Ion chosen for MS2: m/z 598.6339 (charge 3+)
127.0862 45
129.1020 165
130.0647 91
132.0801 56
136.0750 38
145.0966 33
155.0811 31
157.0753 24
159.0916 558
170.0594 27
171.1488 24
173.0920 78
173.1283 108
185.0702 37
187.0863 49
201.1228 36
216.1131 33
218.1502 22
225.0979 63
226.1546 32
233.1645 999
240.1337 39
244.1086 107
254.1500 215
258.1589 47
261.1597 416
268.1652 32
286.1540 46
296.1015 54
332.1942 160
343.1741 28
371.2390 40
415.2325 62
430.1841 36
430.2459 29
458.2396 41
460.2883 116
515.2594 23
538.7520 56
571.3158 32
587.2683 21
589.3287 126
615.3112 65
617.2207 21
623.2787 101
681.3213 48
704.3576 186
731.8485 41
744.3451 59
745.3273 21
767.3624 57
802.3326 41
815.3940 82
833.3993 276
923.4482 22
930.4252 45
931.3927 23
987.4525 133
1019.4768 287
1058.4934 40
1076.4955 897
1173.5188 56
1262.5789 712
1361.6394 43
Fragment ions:
mz,ion
218.1502,y(2)
460.2883,y(5)
589.3287,y(6)
704.3576,y(7)
833.3993,y(8)
1019.4768,y(9)
1076.4955,y(10)
538.7520,y(10)^2+
1262.5789,y(11)
1361.6394,y(12)
681.3213,y(12)^2+
767.3624,y(14)^2+
261.1597,b(2)
332.1942,b(3)
731.8485,b(12)^2+
201.1228,y(2)-NH3
571.3158,y(6)-H2O
815.3940,y(8)-H2O
1058.4934,y(10)-H2O
623.2787,y(11)-NH3^2+
415.2325,b(4)-H2O
233.1645,a(2)
145.0966,int AT-CO
155.0811,int AT-H2O
173.0920,int AT
216.1131,int WG-CO
244.1086,int WG
258.1589,int VW-CO
286.1540,int VW
343.1741,int VWG
371.2390,int KGGK
430.1841,int WGW
458.2396,int ATVW
159.0916,immonium W
Hits:
1. FLATVWGWEDEKGGKA (99%)
Modified residues: none | Calculated mass: 1792.8784 Da | Mass error: +0.8 ppm | Explained intensity: 78% | Bonds covered: 12 of 15 | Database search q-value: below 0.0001 | Source protein: MEK1 (mek1, A0A8S8ZES9) | Organism: Sordaria macrospora

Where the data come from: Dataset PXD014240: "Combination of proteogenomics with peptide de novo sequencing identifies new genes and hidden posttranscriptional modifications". The biological source of the sample is Sordaria macrospora. Experimental condition: strain: R19027 (wild type); genotype: wild type; genome: PRJNA391581; material: mycelium; time: 7 days; medium: BMM liquid medium; method: trypsin digestion, pH 8. Digest: trypsin.